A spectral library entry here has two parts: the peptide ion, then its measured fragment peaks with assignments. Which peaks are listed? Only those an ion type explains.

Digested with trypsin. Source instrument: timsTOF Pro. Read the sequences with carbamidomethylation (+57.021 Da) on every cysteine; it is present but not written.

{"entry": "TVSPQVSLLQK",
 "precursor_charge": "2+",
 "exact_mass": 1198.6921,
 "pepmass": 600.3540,
 "mz": [912.55, 999.58, 588.37, 687.44, 815.50, 798.47, 638.39, 594.32, 388.26, 501.34, 612.33, 797.49, 325.19, 525.30, 226.12, 313.15, 981.57, 288.15, 571.35, 894.53, 258.14, 275.17, 448.27, 442.26, 314.20, 794.44, 201.12, 670.41, 591.34, 491.28, 295.14, 385.21, 300.19, 907.52, 257.16, 371.22],
 "intensity": [1000, 816, 571, 563, 401, 254, 218, 212, 182, 142, 128, 122, 119, 106, 91, 82, 81, 80, 79, 67, 65, 44, 44, 42, 35, 30, 27, 26, 26, 23, 21, 21, 19, 19, 18, 16],
 "annotation": ["y8", "y9", "y5", "y6", "y7", "y7-NH3", "internal PQVSLL", "b6-H2O", "y3", "y4", "b6", "y7-H2O", "internal PQV", "internal PQVSL", "internal PQ", "internal SPQ", "y9-H2O", "b3", "y5-NH3", "y8-H2O", "y2-NH3", "y2", "y8-NH3++", "internal SLLQ", "internal SLL", "b8-H2O", "b2", "y6-NH3", "precursor-H2O++", "y9-H2O++", "internal SPQ-H2O", "b4", "internal VSL", "b9-H2O", "y2-H2O", "y3-NH3"]}
How sure: high, 99%

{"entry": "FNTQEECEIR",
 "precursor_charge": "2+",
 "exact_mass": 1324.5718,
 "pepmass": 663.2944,
 "mz": [1064.46, 835.36, 963.42, 706.32, 577.27, 946.39, 817.35, 945.40, 580.75, 288.20, 688.30, 363.16, 654.77, 589.76, 560.24, 523.74, 731.30],
 "intensity": [1000, 888, 629, 469, 295, 250, 230, 146, 111, 93, 76, 74, 73, 69, 66, 62, 56],
 "annotation": ["y8", "y6", "y7", "y5", "y4", "y7-NH3", "y6-H2O", "y7-H2O", "y9-H2O++", "y2", "y5-H2O", "b3", "precursor-NH3++", "y9++", "y4-NH3", "y8-H2O++", "b6-H2O"]}
How sure: high, 99%